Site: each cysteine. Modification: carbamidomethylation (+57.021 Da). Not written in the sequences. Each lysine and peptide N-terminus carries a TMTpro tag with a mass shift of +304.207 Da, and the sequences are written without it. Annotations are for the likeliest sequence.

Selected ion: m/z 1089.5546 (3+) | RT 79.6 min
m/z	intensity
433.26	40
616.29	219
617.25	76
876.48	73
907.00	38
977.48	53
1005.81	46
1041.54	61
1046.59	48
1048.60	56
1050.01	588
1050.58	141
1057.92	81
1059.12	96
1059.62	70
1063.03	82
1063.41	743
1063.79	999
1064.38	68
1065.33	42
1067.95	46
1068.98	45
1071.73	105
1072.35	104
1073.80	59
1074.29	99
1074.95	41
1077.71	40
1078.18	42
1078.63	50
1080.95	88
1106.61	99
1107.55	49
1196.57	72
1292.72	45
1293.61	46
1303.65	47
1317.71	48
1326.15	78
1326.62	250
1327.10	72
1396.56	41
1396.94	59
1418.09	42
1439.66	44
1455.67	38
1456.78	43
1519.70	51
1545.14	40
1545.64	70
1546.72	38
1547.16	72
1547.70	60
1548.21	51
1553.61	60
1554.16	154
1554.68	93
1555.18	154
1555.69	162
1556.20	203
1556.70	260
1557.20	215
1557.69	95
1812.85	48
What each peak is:
433.26	b1+
616.29	y5+
617.25	y5+ isotope
876.48	b5+
977.48	b6+
1048.60	y6+
1072.35	y15-H2O++ or y15-NH3++
1078.63	a7+
1080.95	y15++
1106.61	b7+
1107.55	b7+ isotope
1292.72	b8+
1293.61	b8+ isotope
1326.62	b17++
1396.94	y9+
1455.67	b9+
1456.78	b9+ isotope
Peptide call: QQTTLTEWYSAQENSFKPESQR
Reliability: probable, 90%
Mods: only the fixed ones | Error: -2.5 ppm | Cleavages seen: 9 of 21 | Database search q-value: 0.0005 | Measured neutral mass: 3265.642 Da | Order not shown by the fragments: Q2-L5, S10-E13, N14-F16, P18-R22

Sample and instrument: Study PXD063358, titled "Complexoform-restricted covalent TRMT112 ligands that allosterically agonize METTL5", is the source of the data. Derived from Homo sapiens. The sample: strain: Ramos; material: cells; extract: streptavidin enrichment of probe-labelled proteins (protein-directed ABPP); method: TMT multiplex, MS3, Orbitrap; multiplexed conditions: DMSO or competitors FWG-1A, FWG-1B, FWG-2A, FWG-2B (50 µM, 3 h) followed by alkyne probes FWG-3A, FWG-3B, FWG-4A, FWG-4B (10 µM, 1 h); fraction: 08. The peptides come from proteins digested with trypsin. Tandem mass spectra were obtained by CID. The fragment scans are low resolution (about ±0.5 m/z).